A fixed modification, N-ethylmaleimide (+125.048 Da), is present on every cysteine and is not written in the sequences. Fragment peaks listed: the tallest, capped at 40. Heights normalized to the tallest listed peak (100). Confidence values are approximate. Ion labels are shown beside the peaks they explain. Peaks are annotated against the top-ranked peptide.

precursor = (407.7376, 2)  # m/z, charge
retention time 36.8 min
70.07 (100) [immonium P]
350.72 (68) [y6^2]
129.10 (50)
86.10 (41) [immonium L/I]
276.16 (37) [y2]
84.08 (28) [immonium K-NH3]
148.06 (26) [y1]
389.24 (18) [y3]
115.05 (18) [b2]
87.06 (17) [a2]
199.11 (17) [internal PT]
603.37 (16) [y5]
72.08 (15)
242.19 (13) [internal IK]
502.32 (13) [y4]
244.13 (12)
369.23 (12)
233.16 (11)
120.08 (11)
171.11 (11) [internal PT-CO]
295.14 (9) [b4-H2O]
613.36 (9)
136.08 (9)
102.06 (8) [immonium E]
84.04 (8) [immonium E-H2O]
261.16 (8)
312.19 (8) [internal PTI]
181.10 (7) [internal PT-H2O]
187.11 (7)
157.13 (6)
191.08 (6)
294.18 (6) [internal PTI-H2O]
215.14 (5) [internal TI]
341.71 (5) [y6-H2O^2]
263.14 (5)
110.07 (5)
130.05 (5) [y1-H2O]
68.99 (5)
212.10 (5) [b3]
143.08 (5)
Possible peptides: {"GGPTIIKE": 0.99}
Precursor mass error: +1.3 ppm
Protein's organism: Caenorhabditis elegans
Neutral mass: 813.461 Da

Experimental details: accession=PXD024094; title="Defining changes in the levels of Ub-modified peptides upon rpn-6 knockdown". Organism: Caenorhabditis elegans. Study of how proteasome loss changes ubiquitinated peptides in young adult Caenorhabditis elegans. Day-5 adult worms were fed control vector RNAi or rpn-6 RNAi, and diGly-modified peptides were enriched and quantified label-free. Recorded for this sample: material: whole worms; genotype: wild type; time: day 5 of adulthood; extract: diGly (K-ε-GG) peptide enrichment; treatment: rpn-6 RNAi. Proteins were cut into peptides with trypsin. MS/MS on Q Exactive HF, fragmentation by HCD.